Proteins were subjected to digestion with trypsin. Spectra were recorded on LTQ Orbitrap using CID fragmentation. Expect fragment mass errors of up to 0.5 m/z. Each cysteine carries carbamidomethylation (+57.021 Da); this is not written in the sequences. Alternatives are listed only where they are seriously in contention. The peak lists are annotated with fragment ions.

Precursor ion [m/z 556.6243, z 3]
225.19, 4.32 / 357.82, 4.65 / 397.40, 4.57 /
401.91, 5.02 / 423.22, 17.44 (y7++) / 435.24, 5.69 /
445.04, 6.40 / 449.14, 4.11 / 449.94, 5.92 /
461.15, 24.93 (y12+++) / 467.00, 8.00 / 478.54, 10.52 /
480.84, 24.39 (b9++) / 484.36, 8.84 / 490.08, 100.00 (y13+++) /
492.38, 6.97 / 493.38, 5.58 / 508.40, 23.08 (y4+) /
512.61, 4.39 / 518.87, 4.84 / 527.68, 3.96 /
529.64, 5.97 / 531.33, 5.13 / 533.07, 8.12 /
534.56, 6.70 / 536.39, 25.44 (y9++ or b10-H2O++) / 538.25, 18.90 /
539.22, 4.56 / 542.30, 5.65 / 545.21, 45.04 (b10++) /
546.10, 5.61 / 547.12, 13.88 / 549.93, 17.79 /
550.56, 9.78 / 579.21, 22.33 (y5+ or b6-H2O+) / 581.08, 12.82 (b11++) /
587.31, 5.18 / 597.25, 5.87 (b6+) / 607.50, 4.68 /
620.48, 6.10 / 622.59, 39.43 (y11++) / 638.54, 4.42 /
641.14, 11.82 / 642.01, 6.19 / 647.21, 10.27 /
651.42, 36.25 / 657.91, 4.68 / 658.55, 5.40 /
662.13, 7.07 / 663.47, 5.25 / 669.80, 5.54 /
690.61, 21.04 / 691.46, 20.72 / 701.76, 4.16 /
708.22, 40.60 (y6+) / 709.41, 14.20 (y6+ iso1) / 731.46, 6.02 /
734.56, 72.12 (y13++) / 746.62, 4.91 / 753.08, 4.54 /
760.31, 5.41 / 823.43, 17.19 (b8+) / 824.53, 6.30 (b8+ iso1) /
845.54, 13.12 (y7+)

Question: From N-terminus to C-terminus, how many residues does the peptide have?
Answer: Length: 15 residues.

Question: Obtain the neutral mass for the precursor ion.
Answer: Subtract 1.00728 from the m/z and multiply the result by 3: 1666.851 Da.

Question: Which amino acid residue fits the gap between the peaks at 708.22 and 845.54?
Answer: Delta = 137.32; match: histidine (H) (residue mass 137.06).

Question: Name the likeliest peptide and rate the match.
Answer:
#1 SISHGDLLHEAYVAR, firm

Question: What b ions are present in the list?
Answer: b6, b8, b9, b10 and b11.

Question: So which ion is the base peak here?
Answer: It is y13+++ at m/z 490.08: the last 13 residues (SHGDLLHEAYVAR), charge 3+.